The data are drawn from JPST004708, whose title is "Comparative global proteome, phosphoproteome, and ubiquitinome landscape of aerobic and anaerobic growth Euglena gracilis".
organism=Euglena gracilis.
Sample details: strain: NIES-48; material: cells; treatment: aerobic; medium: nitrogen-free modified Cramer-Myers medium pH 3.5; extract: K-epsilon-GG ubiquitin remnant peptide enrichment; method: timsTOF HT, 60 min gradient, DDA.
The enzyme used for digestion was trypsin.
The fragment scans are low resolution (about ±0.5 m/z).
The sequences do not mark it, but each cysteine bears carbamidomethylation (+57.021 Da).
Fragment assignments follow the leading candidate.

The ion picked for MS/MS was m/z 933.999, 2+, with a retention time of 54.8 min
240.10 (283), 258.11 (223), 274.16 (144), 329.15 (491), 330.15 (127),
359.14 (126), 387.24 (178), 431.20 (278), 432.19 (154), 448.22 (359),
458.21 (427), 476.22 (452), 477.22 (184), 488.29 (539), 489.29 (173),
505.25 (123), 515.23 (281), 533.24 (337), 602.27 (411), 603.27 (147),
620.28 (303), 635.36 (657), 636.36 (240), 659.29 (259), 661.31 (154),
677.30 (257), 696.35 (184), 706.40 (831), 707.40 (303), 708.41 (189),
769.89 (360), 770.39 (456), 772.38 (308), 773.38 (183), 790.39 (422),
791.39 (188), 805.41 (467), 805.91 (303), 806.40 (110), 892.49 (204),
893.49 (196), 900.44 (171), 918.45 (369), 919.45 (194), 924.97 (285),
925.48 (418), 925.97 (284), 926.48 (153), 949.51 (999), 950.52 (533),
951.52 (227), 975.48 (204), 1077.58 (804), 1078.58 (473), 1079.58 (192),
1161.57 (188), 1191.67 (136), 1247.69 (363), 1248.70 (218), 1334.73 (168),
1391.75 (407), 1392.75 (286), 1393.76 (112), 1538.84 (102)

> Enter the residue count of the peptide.
It contains 18 residues.

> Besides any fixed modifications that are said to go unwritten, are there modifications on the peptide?
No reportable modification.

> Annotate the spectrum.
- 274.16: y2
- 387.24: y3
- 488.29: y4
- 635.36: y5
- 706.40: y6
- 892.49: y7
- 949.51: y8
- 1077.58: y9
- 1247.69: y11
- 1334.73: y12
- 1391.75: y13
- 696.35: y13²⁺
- 1538.84: y14
- 770.39: y14²⁺
- 805.41: y15²⁺
- 258.11: b3
- 329.15: b4
- 476.22: b5
- 533.24: b6
- 620.28: b7
- 677.30: b8
- 790.39: b9
- 918.45: b10
- 975.48: b11
- 1161.57: b12
- 240.10: b3-H2O
- 458.21: b5-H2O
- 515.23: b6-H2O
- 602.27: b7-H2O
- 659.29: b8-H2O
- 772.38: b9-H2O
- 900.44: b10-H2O
- 448.22: a5
- 505.25: a6
- 924.97: p-H2O²⁺
- 477.22: b5+i
- 489.29: y4+i
- 603.27: b7-H2O+i
- 636.36: y5+i
- 707.40: y6+i
- 773.38: b9-H2O+i
- 791.39: b9+i
- 919.45: b10+i
- 950.52: y8+i
- 1078.58: y9+i
- 1248.70: y11+i
- 1392.75: y13+i

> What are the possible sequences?
GTVAFGSGLQGWAFTLVR [very high, 99%]

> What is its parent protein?
Elongation factor 2 (EF2, Q9M655), residues 174 to 191.